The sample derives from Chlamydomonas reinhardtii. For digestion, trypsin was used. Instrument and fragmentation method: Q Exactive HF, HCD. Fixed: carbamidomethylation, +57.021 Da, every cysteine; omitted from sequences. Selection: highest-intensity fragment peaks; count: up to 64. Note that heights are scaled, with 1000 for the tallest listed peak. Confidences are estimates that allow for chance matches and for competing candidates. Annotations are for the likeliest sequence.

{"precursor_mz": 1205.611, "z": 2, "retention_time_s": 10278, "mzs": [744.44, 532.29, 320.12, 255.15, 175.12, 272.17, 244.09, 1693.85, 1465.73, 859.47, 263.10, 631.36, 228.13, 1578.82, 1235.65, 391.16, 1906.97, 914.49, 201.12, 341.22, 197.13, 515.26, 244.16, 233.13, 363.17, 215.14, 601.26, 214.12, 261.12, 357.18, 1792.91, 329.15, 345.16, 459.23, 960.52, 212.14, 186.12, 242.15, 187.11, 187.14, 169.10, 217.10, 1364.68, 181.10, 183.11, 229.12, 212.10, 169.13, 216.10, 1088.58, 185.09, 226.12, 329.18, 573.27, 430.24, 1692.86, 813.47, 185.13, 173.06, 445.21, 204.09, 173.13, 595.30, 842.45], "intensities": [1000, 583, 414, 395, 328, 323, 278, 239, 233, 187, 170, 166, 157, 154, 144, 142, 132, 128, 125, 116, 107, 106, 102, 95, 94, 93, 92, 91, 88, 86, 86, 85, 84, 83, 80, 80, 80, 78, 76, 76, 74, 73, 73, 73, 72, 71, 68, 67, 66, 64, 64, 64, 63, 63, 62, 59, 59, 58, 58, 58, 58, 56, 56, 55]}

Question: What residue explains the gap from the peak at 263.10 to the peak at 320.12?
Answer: Difference 57.02, in line with glycine (G) (residue mass 57.02).

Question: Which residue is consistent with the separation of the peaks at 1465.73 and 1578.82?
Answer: Gap 113.09: leucine or isoleucine (L/I), residue mass 113.08.

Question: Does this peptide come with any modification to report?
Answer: Yes, this peptide carries deamidation on N15.

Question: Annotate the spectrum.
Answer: y1 +R (175.12), y2 +P (272.17), y4 +PY (532.29), y5 +V (631.36), y6 +L (744.44), y7 +N[Deamidated] (859.47), y8 +T (960.52), y9 +Q (1088.58), y10 +F (1235.65), y11 +E (1364.68), y12 +T (1465.73), y13 +I (1578.82), y14 +D (1693.85), y15 +V (1792.91), y16 +N (1906.97), b2 +FD (263.10), b3 +G (320.12), b4 +A (391.16), y2-NH3 (255.15), y4-NH3 (515.26), b6-NH3 (601.26), a4 (363.17), int VP-CO (169.13), int DG (173.06), int AL (185.13), int NV-CO (186.12), int IT-CO (187.14), int VP (197.13), int DI-CO (201.12), int NV (214.12), int IT (215.14), int LN (228.13), int DI (229.12), int PY-CO (233.13), int GAL (242.15), int DGA (244.09), int PY (261.12), int NVD (329.15), int DGAL (357.18)

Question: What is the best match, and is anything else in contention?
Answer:
#1 FDGALNVDITEFQTN[Deamidated]LVPYPR (99%)

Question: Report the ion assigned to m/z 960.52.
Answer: Ion: y8. m/z: 960.52. Corresponds to the last 8 residues (TNLVPYPR), charge 1+.

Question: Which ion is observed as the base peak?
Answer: m/z 744.44 = y6; the last 6 residues (LVPYPR), charge 1+.